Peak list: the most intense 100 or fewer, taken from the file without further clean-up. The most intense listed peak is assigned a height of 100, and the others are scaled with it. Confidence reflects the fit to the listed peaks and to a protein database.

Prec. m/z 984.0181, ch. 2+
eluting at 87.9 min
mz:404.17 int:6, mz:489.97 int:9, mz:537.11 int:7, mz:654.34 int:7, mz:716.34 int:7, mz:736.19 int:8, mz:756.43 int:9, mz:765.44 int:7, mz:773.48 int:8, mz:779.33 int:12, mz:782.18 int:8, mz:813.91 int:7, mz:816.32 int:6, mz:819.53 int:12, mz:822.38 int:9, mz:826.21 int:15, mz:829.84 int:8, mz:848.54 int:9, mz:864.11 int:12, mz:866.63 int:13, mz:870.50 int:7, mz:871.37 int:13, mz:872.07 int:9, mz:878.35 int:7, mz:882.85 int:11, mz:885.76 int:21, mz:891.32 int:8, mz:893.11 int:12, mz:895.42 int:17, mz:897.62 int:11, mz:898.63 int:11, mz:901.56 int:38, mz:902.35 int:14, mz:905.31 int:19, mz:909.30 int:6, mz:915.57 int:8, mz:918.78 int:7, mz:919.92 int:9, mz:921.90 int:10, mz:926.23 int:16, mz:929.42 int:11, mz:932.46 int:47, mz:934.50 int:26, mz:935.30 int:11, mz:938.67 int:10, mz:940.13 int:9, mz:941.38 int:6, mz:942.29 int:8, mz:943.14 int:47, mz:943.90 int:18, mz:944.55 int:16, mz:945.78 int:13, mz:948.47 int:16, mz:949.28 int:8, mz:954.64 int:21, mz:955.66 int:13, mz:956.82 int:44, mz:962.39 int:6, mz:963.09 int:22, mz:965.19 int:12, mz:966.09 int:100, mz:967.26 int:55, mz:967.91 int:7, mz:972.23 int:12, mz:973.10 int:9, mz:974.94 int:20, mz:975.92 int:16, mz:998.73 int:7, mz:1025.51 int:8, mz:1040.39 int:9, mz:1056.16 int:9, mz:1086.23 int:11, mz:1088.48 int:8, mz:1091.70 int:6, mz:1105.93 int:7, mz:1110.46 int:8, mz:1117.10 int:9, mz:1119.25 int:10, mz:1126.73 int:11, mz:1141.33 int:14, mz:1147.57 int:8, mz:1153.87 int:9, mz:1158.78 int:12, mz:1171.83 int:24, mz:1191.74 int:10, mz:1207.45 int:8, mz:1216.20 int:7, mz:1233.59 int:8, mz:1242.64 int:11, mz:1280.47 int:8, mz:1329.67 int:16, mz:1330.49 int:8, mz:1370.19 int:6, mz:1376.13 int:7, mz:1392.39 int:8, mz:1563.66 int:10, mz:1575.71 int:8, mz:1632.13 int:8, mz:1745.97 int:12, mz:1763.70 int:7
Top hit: LLNPISSAMFDQFVSIGK (confidence 0.90)
Matched intensity: 10%; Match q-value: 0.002; Precursor neutral mass: 1966.022 Da; Order not fixed by the main ion series: L1-N3, I5-S6, A8-M9, F10-V14, S15-I16, G17-K18
Ion assignments: 404.17 y4, 1040.39 y9, 1242.64 y11 +AM, 1329.67 y12 +S, 765.44 y14^2 +IS, 813.91 y15^2 +P, 1563.66 b14, 1763.70 b16 +SI, 779.33 b8-NH3, 909.30 b9-H2O, 1745.97 b16-H2O, 974.94 parent-H2O^2, 1330.49 y12+i

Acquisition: The peptides result from digestion with trypsin. Acquired with CID fragmentation. MS2 resolution: low (0.5 m/z tolerance).